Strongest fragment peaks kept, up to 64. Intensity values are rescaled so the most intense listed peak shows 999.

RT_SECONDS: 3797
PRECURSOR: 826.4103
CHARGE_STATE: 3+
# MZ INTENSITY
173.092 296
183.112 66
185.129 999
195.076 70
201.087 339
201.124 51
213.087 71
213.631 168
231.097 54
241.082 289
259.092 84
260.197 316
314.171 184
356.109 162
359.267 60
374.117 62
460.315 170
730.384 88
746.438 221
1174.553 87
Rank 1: LAEEDPTFRVEQNSDTGQTVIK
Chance of being right: 0.90
Modified residues: none
Elemental formula: C105H169N29O40
Bond coverage: 6 of 21
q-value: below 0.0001
Fragment ions: internal-AE-CO (173.092), internal-TV-H2O (183.112), b2 (185.129), internal-AE (201.087), internal-TV (201.124), internal-DP (213.087), internal-EE-CO (231.097), internal-EE-H2O (241.082), internal-EE (259.092), y2 (260.197), b3 (314.171), internal-EED-H2O (356.109), y3 (359.267), internal-EED (374.117), y4 (460.315), internal-PTFRVE (730.384), y7 (746.438)

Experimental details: Species sampled: Microbacterium sp. LEw-1055. The proteins underwent trypsin digestion. Mass spectrometer used: Q Exactive HF.